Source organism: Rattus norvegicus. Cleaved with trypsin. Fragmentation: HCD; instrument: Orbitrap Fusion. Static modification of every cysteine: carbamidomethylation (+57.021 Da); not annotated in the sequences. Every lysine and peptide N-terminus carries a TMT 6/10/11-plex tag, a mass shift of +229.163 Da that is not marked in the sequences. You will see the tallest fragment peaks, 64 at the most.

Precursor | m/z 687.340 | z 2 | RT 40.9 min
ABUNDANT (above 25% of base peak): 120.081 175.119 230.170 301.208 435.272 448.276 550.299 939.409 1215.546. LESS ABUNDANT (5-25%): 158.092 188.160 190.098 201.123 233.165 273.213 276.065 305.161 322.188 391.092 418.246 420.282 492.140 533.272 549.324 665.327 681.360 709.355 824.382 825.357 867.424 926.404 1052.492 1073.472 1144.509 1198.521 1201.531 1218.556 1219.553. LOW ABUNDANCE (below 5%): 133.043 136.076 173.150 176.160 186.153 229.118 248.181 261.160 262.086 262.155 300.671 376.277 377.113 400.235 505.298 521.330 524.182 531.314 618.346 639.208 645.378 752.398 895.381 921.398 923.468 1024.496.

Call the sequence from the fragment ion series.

With a charge of 2+, the precursor at m/z 687.340 amounts to 1372.665 Da as a neutral molecule.

y ions read from the C-terminal end; the starting point is water plus a proton (19.018):
y1 175.119: +156.101 = R
y2 322.188: +147.069 = F
y3 435.272: +113.084 = L/I
y4 550.299: +115.027 = D
y5 665.327: +115.028 = D
y6 825.357: +160.030 = C(+57.02)
y7 926.404: +101.047 = T
y8 1073.472: +147.068 = F
MH+ exceeds the last y ion by 300.20, corresponding to A with the terminal +229.16

b-ion ladder, read starting at the N-terminus, from a single proton (1.007):
b1 301.208: +300.201 = A with the terminal +229.16
b2 448.276: +147.068 = F
b3 549.324: +101.048 = T
b4 709.355: +160.031 = C(+57.02)
b5 824.382: +115.027 = D
b6 939.409: +115.027 = D
b7 1052.492: +113.083 = L/I
From the last b ion to the whole peptide (MH+, less water): 303.17 = a gap (could be F + R, in either order)

The matched peptide reads AFTCDDLFR and has a calculated mass of 1372.665 Da. The steps do not tell L from I, so the letters chosen there are not shown by the ladders.

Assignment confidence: 99%
Explained peaks: 175.12 y1, 322.19 y2, 435.27 y3, 550.30 y4, 665.33 y5, 825.36 y6, 926.40 y7, 1073.47 y8, 301.21 b1, 448.28 b2, 549.32 b3, 709.36 b4, 824.38 b5, 939.41 b6, 1052.49 b7, 158.09 y1-17, 305.16 y2-17, 418.25 y3-17, 533.27 y4-17, 531.31 b3-18, 921.40 b6-18, 273.21 a1, 420.28 a2, 521.33 a3, 681.36 a4, 1024.50 a7, 201.12 DL-28 internal, 229.12 DL internal, 233.17 LF-28 internal, 261.16 LF internal, 262.09 TC internal, 276.07 CD internal, 377.11 TCD internal, 391.09 CDD internal, 492.14 TCDD internal, 524.18 FTCD internal, 120.08 imm. F, 133.04 imm. C(cam), 230.17 intact tag